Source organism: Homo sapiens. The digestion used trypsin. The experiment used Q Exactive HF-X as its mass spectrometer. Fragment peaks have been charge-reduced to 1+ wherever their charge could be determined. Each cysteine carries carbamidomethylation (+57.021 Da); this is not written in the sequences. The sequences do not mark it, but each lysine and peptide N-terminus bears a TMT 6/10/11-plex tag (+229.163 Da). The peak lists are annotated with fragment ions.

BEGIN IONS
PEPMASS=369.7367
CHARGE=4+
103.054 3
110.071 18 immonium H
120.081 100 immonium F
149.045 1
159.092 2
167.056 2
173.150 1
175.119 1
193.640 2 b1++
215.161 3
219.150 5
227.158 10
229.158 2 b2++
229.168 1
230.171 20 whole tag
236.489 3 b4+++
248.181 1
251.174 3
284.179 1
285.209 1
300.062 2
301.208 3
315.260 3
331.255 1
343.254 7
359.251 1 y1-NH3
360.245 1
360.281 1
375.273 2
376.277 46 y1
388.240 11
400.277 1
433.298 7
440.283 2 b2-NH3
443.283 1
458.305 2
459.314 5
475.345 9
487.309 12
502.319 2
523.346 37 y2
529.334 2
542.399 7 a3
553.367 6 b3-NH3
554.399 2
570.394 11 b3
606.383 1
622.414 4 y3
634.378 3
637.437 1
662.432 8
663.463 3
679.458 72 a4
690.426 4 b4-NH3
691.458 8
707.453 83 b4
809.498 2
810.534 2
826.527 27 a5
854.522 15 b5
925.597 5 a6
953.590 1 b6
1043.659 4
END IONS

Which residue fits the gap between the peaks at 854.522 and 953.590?
The separation is 99.068, consistent with valine (V) at residue mass 99.068.

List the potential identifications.
RALHFVFK - confident

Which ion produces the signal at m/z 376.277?
m/z 376.277 = y1; the last residue (K), charge 1+.